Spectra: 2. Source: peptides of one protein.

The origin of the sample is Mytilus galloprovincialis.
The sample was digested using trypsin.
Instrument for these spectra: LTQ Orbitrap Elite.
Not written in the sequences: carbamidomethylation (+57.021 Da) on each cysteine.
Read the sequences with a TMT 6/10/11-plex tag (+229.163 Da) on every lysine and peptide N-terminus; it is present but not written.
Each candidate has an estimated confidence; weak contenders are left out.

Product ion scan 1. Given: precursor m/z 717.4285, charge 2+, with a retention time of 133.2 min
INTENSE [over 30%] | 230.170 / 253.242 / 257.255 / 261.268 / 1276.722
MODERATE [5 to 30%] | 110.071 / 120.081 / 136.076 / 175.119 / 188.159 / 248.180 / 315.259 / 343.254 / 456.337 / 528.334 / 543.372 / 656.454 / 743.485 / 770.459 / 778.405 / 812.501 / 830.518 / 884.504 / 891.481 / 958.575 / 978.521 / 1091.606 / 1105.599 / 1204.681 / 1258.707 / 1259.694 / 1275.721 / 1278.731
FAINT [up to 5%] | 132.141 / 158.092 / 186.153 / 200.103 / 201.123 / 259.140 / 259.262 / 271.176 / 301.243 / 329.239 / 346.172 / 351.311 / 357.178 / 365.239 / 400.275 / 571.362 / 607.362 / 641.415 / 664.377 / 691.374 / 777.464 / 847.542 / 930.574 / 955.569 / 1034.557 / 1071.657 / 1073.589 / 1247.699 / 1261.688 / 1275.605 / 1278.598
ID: LISLSSQLSTR
Confidence: 0.99
Matched peaks:
- y1, 175.119
- y6, 691.374
- y7, 778.405
- y8, 891.481
- y9, 978.521
- y10, 1091.606
- b1, 343.254
- b2, 456.337
- b3, 543.372
- b4, 656.454
- b5, 743.485
- b6, 830.518
- b7, 958.575
- b8, 1071.657
- y1-NH3, 158.092
- y2-NH3, 259.140
- y3-NH3, 346.172
- y10-H2O, 1073.589
- b6-H2O, 812.501
- a1, 315.259
- whole tag, 230.170

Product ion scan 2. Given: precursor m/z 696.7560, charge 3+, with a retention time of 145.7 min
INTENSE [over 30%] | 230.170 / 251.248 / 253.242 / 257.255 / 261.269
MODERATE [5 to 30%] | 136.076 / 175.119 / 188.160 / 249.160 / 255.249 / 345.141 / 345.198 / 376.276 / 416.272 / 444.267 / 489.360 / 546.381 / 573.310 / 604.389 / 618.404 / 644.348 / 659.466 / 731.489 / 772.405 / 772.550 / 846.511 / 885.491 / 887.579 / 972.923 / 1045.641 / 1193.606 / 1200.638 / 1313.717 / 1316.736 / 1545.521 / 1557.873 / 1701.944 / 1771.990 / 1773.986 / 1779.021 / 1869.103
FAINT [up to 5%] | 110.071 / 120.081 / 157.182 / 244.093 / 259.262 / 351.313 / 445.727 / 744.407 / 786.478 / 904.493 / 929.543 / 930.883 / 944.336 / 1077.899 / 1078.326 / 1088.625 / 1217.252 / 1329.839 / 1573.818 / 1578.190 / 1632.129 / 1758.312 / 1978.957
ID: DVEAQIKDLELK
Confidence: 0.99
Matched peaks:
- y1, 376.276
- y2, 489.360
- y3, 618.404
- y4, 731.489
- y5, 846.511
- b1, 345.198
- b2, 444.267
- b3, 573.310
- b4, 644.348
- b5, 772.405
- b6, 885.491
- a2, 416.272
- a5, 744.407
- whole tag, 230.170

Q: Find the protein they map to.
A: Nesprin-1 (MGAL_10B088968, A0A8B6F2T3).